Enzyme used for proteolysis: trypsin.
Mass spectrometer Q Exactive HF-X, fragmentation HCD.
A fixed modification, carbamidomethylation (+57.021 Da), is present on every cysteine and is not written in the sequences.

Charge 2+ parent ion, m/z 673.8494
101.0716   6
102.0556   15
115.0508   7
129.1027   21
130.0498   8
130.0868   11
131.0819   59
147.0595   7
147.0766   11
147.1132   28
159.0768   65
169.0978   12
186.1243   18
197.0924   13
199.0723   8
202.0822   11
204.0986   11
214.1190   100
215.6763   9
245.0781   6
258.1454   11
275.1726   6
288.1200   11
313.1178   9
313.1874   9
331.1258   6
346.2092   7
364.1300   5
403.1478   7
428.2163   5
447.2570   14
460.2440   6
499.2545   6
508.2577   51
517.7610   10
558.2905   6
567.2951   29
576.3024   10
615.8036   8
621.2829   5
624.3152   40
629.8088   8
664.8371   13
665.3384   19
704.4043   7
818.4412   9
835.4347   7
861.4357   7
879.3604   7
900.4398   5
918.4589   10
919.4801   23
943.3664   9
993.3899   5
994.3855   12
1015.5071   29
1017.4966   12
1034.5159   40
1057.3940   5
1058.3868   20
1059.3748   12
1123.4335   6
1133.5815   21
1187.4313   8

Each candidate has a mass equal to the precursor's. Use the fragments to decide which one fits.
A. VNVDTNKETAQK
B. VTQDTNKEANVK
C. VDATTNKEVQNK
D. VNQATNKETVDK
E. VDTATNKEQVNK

Best fit: A
Matching the b and y ions to the spectrum gives 18 for A, 2 for B, 2 for C, 5 for D and 2 for E.

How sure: 99%
Assignments: 101.0716: immonium Q, 102.0556: immonium E, 129.1027: y1-H2O, 130.0868: y1-NH3, 147.1132: y1, 186.1243: a2, 197.0924: b2-NH3, 214.1190: b2, 258.1454: y2-NH3, 275.1726: y2, 313.1178: internal-DTN-H2O, 313.1874: b3, 331.1258: internal-DTN, 346.2092: y3, 428.2163: b4, 447.2570: y4, 460.2440: y8 2+, 517.7610: y9 2+, 558.2905: y5-H2O, 567.2951: y10 2+, 576.3024: y5, 615.8036: y11-NH3 2+, 624.3152: y11 2+, 664.8371: p-H2O 2+, 665.3384: p-NH3 2+, 704.4043: y6, 818.4412: y7, 900.4398: b8, 919.4801: y8, 1017.4966: y9-NH3, 1034.5159: y9, 1133.5815: y10